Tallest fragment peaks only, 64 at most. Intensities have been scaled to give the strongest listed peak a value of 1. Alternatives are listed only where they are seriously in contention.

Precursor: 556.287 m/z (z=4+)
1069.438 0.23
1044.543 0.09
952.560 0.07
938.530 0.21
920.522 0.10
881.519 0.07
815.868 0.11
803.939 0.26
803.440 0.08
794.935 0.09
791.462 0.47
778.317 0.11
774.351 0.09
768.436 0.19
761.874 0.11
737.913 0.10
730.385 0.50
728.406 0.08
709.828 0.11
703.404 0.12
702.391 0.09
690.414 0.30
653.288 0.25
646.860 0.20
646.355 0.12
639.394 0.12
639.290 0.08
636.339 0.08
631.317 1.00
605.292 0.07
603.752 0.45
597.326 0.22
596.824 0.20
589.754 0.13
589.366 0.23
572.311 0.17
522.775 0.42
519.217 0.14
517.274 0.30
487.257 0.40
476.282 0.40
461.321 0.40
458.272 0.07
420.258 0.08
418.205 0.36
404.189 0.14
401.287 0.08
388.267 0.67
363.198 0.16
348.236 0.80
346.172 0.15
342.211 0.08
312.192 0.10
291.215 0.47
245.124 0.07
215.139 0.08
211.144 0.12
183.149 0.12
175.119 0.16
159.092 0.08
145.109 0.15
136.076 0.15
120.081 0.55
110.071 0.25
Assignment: [iTRAQ4plex]-GSN[Deamidated]DMQYQHVIETLIGK[iTRAQ4plex] (prob. 0.95)
Matched intensity: 28% | Backbone bonds with an ion: 11 of 16 | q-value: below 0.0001 | Protein's organism: Mus musculus | Order not fixed by the main ion series: G1-N3, M5-Q6, Y7-Q8, T13-L14
Explained peaks: imm(H) = 110.07; imm(Y) = 136.08; whole tag = 145.11; y1 = 291.22; y2 = 348.24; b3 = 404.19; y3 = 461.32; b4 = 519.22; b9++ = 603.75; b10++ = 653.29; b11++ = 709.83; b12++ = 774.35; b6 = 778.32; b13-H2O++ = 815.87; b8 = 1069.44

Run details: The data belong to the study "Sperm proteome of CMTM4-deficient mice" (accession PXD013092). The sample was taken from Mus musculus. Recorded for this sample: material: sperm; itraq mix: Cmtm4 knockout and wild type. The proteins had been digested by trypsin. The experiment used Q Exactive as its mass spectrometer.